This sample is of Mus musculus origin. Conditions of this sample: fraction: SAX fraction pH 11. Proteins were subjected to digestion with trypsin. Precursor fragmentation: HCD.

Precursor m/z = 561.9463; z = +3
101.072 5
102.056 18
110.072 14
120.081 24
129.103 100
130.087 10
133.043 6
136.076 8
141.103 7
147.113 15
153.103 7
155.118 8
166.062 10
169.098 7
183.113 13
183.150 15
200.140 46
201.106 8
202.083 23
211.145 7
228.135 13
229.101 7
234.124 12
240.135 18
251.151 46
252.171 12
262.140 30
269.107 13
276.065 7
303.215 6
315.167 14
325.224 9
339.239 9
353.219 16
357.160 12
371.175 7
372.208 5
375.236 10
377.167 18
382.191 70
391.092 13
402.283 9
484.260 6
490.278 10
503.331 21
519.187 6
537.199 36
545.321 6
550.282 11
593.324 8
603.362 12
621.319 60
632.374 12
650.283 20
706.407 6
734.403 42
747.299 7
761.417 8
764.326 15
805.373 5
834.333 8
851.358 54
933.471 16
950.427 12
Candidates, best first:
- IHMPAALVSNLC(+57.02)DDK (confidence 99%)
Chemical formula: C71H118N20O23S2
Mass error: +3.0 ppm
Backbone bonds with an ion: 12 of 14
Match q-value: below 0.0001
Organism: Mus musculus
Neutral mass: 1682.817 Da
Order taken from the database: I1-H2, P4-A5
Fragment assignments:
101.072 5 n/a
102.056 18 n/a
110.072 14 imm H
120.081 24 n/a
129.103 100 y_1-H2O
130.087 10 y_1-NH3
133.043 6 imm C(cam)
136.076 8 n/a
141.103 7 int. PA-CO
147.113 15 y_1
153.103 7 n/a
155.118 8 n/a
166.062 10 n/a
169.098 7 int. PA
183.113 13 n/a
183.150 15 n/a
200.140 46 int. NL-CO
201.106 8 int. MP-CO
202.083 23 int. SN
211.145 7 n/a
228.135 13 int. NL
229.101 7 int. MP
234.124 12 n/a
240.135 18 int. PAA
251.151 46 b_2
252.171 12 n/a
262.140 30 y_2
269.107 13 int. HM
276.065 7 int. C(+57.02)D
303.215 6 n/a
315.167 14 int. SNL
325.224 9 n/a
339.239 9 n/a
353.219 16 int. PAAL
357.160 12 n/a
371.175 7 int. MPAA
372.208 5 n/a
375.236 10 n/a
377.167 18 y_3
382.191 70 b_3
391.092 13 int. C(+57.02)DD
402.283 9 n/a
484.260 6 n/a
490.278 10 n/a
503.331 21 n/a
519.187 6 y_4-H2O
537.199 36 y_4
545.321 6 n/a
550.282 11 b_5
593.324 8 a_6
603.362 12 n/a
621.319 60 b_6
632.374 12 n/a
650.283 20 y_5
706.407 6 a_7
734.403 42 b_7
747.299 7 y_6-NH3
761.417 8 n/a
764.326 15 y_6
805.373 5 n/a
834.333 8 y_7-NH3
851.358 54 y_7
933.471 16 n/a
950.427 12 y_8